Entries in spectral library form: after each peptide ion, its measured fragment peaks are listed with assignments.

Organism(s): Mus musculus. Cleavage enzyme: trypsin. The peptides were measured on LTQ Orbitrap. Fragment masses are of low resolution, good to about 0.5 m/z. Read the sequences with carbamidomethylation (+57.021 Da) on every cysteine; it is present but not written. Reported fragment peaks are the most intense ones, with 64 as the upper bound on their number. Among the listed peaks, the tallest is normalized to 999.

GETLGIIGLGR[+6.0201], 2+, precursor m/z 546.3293
(238.18 58) = y2
(300.32 48)
(351.34 45) = y3
(369.07 48)
(382.93 57)
(385.20 39)
(389.29 48)
(408.48 200) = y4
(430.73 50)
(432.90 132)
(448.86 52)
(451.73 55)
(453.13 125)
(458.48 41)
(467.32 999)
(471.45 57)
(473.58 74)
(474.29 41)
(498.19 40)
(499.93 64)
(508.83 51)
(513.34 92)
(517.85 50)
(519.14 86)
(520.28 45)
(521.43 239) = y5
(522.09 60)
(523.23 41)
(524.16 154)
(525.05 42)
(528.12 218)
(529.18 38)
(534.17 53)
(535.40 66)
(536.77 754)
(537.61 963) = prec-H2O(2+)
(553.47 76) = b6-H2O
(570.62 76)
(571.34 124) = b6
(572.42 53) = b6 13C
(573.43 49)
(575.47 42)
(640.23 67)
(641.94 61)
(643.90 47)
(652.59 38)
(661.40 115)
(668.51 44)
(684.50 202) = b7
(687.30 44)
(691.56 122) = y7
(697.27 49)
(702.11 56)
(718.57 51)
(732.97 78)
(741.44 83) = b8
(789.25 76)
(804.69 60) = y8
(854.52 90) = b9
(864.58 72)
(880.35 42)
(890.72 40)
(935.40 54)
(936.69 60)
Estimated probability: 0.99

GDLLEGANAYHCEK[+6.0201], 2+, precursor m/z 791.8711
(286.12 56) = b3
(370.27 65)
(371.23 75) = a4
(397.12 45)
(399.19 46) = b4
(425.14 42) = y3-NH3
(442.08 291) = y3
(500.04 45) = a5
(510.30 56) = b5-H2O
(525.06 48)
(528.28 167) = b5 or y9(2+)
(579.14 367) = y4
(580.23 75) = y4 13C
(583.88 243) = y10-H2O(2+)
(592.79 93) = y10(2+)
(614.17 43)
(631.46 51)
(638.25 64) = b7-H2O
(649.35 265) = y11(2+)
(656.37 55) = b7
(696.97 102) = y12-H2O(2+)
(705.67 482) = y12(2+)
(706.30 333)
(737.49 51)
(742.09 416) = y5
(743.28 123) = y5 13C
(752.48 98)
(770.26 56) = b8
(773.09 48)
(774.09 186)
(774.93 42)
(782.15 54)
(782.79 154) = prec-H2O(2+)
(783.53 200)
(813.24 288) = y6
(814.29 92) = y6 13C
(824.30 62) = b9-NH3
(841.18 59) = b9
(910.34 63) = y7-NH3
(927.24 493) = y7
(928.22 156) = y7 13C
(969.32 65)
(987.25 67) = b10-NH3
(988.28 52) = b10-NH3 13C
(998.17 213) = y8
(999.18 82) = y8 13C
(1004.11 76)
(1037.32 100) = y9-H2O
(1038.29 103) = y9-NH3
(1039.18 50) = y9-NH3 13C
(1054.59 80)
(1055.27 999) = y9
(1056.27 422) = y9 13C
(1141.43 331) = b11
(1142.45 137) = b11 13C
(1166.20 100)
(1167.36 119) = y10-NH3
(1184.23 508) = y10
(1185.43 204) = y10 13C
(1297.31 51) = y11
(1298.25 44) = y11 13C
(1301.33 62) = b12
(1430.49 93) = b13
(1431.39 103) = b13 13C
Estimated probability: 0.99

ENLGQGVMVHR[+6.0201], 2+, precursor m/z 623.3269
(181.24 11)
(244.14 13)
(295.33 11)
(299.52 22)
(300.63 12)
(318.43 31)
(339.26 20)
(396.19 16)
(416.51 15)
(417.50 37)
(501.92 51) = y9(2+)
(503.95 21)
(508.45 30)
(513.35 15)
(514.62 22)
(529.02 11)
(533.22 19)
(535.99 21)
(542.19 24) = b5
(546.80 14)
(547.63 17)
(548.39 54) = y4
(550.59 39)
(551.46 44)
(556.49 11)
(558.82 32) = y10(2+)
(561.54 18)
(577.57 35)
(578.57 32)
(580.20 39)
(581.46 13)
(587.03 111)
(592.28 17)
(593.16 39)
(598.66 27)
(600.78 65)
(601.87 14)
(605.18 143)
(605.97 40)
(607.93 32)
(609.52 28)
(614.24 999) = prec-H2O(2+)
(615.08 56)
(616.79 27)
(663.46 13)
(680.50 11)
(681.21 15)
(698.48 12)
(700.84 11)
(703.59 15)
(704.46 80) = y6
(819.41 13)
(832.30 13)
(836.68 12)
(886.55 17)
(889.54 56) = y8
(892.89 11)
(911.59 21) = b9-NH3
(950.68 48)
(1001.36 12)
(1002.50 17)
(1047.35 12)
(1051.49 12)
(1065.48 15)
Estimated probability: 0.99

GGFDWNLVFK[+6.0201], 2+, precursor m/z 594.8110
(299.71 70)
(300.37 128) = y2
(377.02 106)
(392.35 95)
(399.33 132) = y3
(486.35 68)
(494.18 160)
(495.03 94)
(508.52 70)
(512.48 140) = y4
(513.68 85)
(516.01 91)
(517.16 62)
(521.47 77)
(522.37 109)
(527.39 117)
(530.46 79)
(537.02 97)
(537.95 168) = y8(2+)
(541.07 76)
(542.37 62)
(550.25 64)
(557.73 220)
(558.59 507)
(559.55 75)
(560.44 172)
(563.26 171) = b5
(564.45 179)
(565.23 70)
(567.84 150)
(570.71 223)
(572.28 212)
(573.22 175)
(574.51 125)
(576.39 424)
(577.21 254)
(579.49 210)
(580.41 143)
(582.18 143)
(583.21 124)
(585.61 999) = prec-H2O(2+)
(586.56 105)
(606.14 76)
(610.22 77)
(625.72 65)
(626.58 98)
(628.47 455)
(635.14 76)
(659.45 177)
(675.66 84)
(677.43 108) = b6
(691.26 153)
(727.71 68)
(734.47 225)
(773.29 136) = b7-NH3
(790.27 306) = b7
(799.17 548)
(812.53 194) = y6
(872.23 206)
(889.43 152) = b8
(926.42 84)
(927.56 223) = y7
(987.65 67)
(1036.60 138) = b9
Estimated probability: 0.99

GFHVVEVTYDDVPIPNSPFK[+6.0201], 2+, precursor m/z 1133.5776
(397.38 37) = y3
(406.20 25)
(484.33 59) = y4
(540.20 30) = b5
(651.16 42) = b6-H2O
(669.36 80) = b6
(670.52 31) = b6 13C
(678.40 37) = y6-NH3
(695.32 610) = y6
(696.52 83)
(723.49 51)
(768.54 173) = b7
(769.45 50) = b7 13C
(851.69 31)
(869.63 126) = b8
(887.66 32) = y8-H2O
(905.41 919) = y8
(906.45 200) = y8 13C
(987.92 34)
(1004.68 175) = y9
(1005.66 88) = y9 13C
(1013.99 90)
(1014.65 113) = b9-H2O
(1015.62 36) = b9-H2O 13C
(1031.99 97) = y18(2+)
(1032.65 61) = b9
(1033.36 47)
(1048.79 31)
(1057.70 49)
(1090.35 91)
(1112.31 46)
(1115.87 132)
(1116.63 153)
(1119.51 115) = y10
(1169.45 44)
(1233.92 26)
(1234.73 174) = y11
(1235.57 79) = y11 13C
(1262.58 161) = b11
(1263.49 78) = b11 13C
(1343.40 75)
(1344.59 40)
(1361.65 999) = b12
(1362.68 326) = b12 13C
(1363.60 43)
(1396.82 38)
(1397.65 144) = y12
(1398.60 91) = y12 13C
(1498.77 298) = y13
(1499.92 165) = y13 13C
(1571.71 539) = b14
(1572.79 238) = b14 13C
(1576.98 26)
(1597.78 119) = y14
(1598.95 34) = y14 13C
(1709.95 28) = y15-NH3
(1726.82 72) = y15
(1727.79 35) = y15 13C
(1782.49 63)
(1783.83 71)
(1826.12 99) = y16
(1827.23 35) = y16 13C
(1870.00 34) = b17
(1925.02 50) = y17
Estimated probability: 0.99